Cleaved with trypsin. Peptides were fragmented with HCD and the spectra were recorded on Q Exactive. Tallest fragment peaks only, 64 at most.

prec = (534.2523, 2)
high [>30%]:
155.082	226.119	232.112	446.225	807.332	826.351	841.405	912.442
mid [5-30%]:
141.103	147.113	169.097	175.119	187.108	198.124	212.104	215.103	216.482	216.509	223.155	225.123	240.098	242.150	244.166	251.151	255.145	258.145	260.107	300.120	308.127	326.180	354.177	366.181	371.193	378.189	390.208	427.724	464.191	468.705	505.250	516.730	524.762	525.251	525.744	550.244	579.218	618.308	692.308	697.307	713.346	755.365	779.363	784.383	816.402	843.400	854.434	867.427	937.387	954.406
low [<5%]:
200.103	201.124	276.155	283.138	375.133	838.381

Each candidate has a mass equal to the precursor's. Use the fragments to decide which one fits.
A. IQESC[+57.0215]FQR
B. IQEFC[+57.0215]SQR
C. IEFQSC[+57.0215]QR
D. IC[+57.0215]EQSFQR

B, that is, IQEFC[+57.0215]SQR.

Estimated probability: 0.99
Interpreted peaks: y1 (175.119), b2-NH3 (225.123), b2 (242.150), b3 (371.193), y3 (390.208), y7-H2O++ (468.705), parent-H2O++ (525.251), parent-NH3++ (525.744), y4 (550.244), y5 (697.307), y6 (826.351), y7-NH3 (937.387), y7 (954.406)